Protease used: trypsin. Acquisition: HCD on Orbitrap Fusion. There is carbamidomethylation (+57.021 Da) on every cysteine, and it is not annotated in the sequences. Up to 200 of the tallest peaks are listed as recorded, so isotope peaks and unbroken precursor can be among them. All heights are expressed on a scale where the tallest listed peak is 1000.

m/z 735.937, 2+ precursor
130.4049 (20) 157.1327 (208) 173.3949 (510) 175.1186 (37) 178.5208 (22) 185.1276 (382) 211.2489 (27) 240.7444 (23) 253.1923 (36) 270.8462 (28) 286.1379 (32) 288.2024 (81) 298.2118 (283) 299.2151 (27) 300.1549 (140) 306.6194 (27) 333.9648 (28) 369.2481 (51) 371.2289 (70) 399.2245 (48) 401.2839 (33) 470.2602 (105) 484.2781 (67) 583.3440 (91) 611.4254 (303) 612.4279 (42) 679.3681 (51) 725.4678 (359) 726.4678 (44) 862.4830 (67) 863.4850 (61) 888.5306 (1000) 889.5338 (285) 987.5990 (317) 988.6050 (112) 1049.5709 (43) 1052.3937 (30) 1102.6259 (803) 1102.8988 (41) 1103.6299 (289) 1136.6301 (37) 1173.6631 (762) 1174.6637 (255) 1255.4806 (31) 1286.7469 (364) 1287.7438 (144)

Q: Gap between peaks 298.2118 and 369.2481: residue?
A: Measured gap 71.0363 versus residue mass 71.0371: a match to alanine (A).

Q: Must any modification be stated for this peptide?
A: No, nothing to report.

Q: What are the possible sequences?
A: AILADVYNPLILR (99%)

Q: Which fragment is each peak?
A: 175.1186 y1 +R, 288.2024 y2 +L, 401.2839 y3 +I, 611.4254 y5 +PL, 725.4678 y6 +N, 888.5306 y7 +Y, 987.5990 y8 +V, 1102.6259 y9 +D, 1173.6631 y10 +A, 1286.7469 y11 +L, 185.1276 b2 +AI, 298.2118 b3 +L, 369.2481 b4 +A, 484.2781 b5 +D, 583.3440 b6 +V, 157.1327 a2, 286.1379 int. ADV, 300.1549 int. LAD, 399.2245 int. LADV, 299.2151 b3 13C, 612.4279 y5 13C, 726.4678 y6 13C, 889.5338 y7 13C, 988.6050 y8 13C, 1103.6299 y9 13C, 1174.6637 y10 13C, 1287.7438 y11 13C

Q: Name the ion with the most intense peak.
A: Ion y7 is the peak at m/z 888.5306: the last 7 residues (YNPLILR), charge 1+.

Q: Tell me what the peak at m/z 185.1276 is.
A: Peak m/z 185.1276 -> b2: the first 2 residues (AI), charge 1+.